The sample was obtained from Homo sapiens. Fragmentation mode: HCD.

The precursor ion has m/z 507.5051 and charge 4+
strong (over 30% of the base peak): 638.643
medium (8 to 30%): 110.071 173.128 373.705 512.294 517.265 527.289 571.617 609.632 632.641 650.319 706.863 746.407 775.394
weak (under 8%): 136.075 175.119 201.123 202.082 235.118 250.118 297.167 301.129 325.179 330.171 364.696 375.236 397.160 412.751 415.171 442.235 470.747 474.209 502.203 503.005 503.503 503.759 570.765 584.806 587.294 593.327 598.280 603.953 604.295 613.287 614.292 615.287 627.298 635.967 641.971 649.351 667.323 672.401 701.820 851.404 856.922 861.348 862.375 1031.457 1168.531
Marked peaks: 175.119 -> y1 +R | 375.236 -> y3 +SI | 512.294 -> y4 +H | 649.351 -> y5 +H | 325.179 -> y5++ | 746.407 -> y6 +P | 373.705 -> y6++ | 442.235 -> y7++ +H | 470.747 -> y8++ +G | 527.289 -> y9++ +L | 584.806 -> y10++ +D | 650.319 -> y11++ +M | 706.863 -> y12++ +L | 775.394 -> y13++ +H | 517.265 -> y13+++ | 856.922 -> y14++ +Y | 571.617 -> y14+++ | 609.632 -> y15+++ +N | 638.643 -> y16+++ +S | 201.123 -> b2 +LS | 615.287 -> b5 +NYH | 173.128 -> a2 | 587.294 -> a5 | 503.005 -> prec-H2O++++ | 202.082 -> int SN | 235.118 -> int HP | 301.129 -> int YH | 415.171 -> int NYH | 502.203 -> int SNYH | 110.071 -> H immonium | 136.075 -> Y immonium
Call: LSNYHLMDLGHPHHSIR (confidence 99%)
Molecular formula: C89H135N29O24S | Calculated monoisotopic mass: 2025.9955 Da | Precursor mass error: -2.1 ppm | Explained intensity: 83% | Cleavages seen: 15 of 16 | Protein match: C-Jun-amino-terminal kinase-interacting protein 3 (MAPK8IP3, Q9UPT6) | Protein positions: 1034-1050 | Measured neutral mass: 2025.991 Da | Order not fixed by the main ion series: S15-I16